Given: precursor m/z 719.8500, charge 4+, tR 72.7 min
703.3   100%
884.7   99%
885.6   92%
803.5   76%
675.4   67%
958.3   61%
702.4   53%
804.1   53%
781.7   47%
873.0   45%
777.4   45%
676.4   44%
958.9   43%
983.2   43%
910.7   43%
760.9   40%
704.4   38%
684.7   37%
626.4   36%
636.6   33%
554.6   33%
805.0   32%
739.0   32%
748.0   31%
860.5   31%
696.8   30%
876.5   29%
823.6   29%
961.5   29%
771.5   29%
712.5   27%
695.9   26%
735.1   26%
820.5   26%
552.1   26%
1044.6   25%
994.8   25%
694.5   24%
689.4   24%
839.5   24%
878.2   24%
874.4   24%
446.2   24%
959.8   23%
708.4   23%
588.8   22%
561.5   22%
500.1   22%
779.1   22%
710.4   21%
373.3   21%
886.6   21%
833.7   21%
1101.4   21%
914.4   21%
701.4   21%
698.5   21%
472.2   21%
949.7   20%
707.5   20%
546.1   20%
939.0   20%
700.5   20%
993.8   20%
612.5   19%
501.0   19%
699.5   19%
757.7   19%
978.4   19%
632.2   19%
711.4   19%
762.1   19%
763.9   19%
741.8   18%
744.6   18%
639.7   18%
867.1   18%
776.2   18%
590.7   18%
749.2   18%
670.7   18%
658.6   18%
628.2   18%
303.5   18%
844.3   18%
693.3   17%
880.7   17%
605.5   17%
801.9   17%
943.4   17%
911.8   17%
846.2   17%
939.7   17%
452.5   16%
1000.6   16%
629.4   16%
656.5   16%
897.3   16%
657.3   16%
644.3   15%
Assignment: FN(+0.98)KEQQNAFYEILHLPNLN(+0.98)EEQR
ID confidence: 20%
Competing matches: FN(+0.98)KEQQNAFYEILHLPN(+0.98)LNEEQR (20%); FNKEQQN(+0.98)AFYEILHLPNLN(+0.98)EEQR (10%); FNKEQQN(+0.98)AFYEILHLPN(+0.98)LNEEQR (10%)
Measured neutral mass: 2875.371 Da
Peak annotations for the leading candidate:
b10++: 636.6
y12++: 739.0
b12++: 757.7
y13++: 803.5
y14++: 884.7
y22+++: 910.7
b15++: 939.0
b8-H2O: 943.4
y15++: 958.3
b8: 961.5
y8: 1000.6
b17++: 1044.6
b18++: 1101.4

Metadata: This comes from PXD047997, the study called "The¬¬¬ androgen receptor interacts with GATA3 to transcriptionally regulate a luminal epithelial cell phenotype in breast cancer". The sample was prepared from Homo sapiens. The sample: material: breast cancer cell line chromatin; extract: chromatin immunoprecipitation (RIME). Digestion was done with trypsin. Instrument: LTQ Orbitrap Velos, CID. Low-resolution MS/MS; allow 0.5 m/z on fragment masses.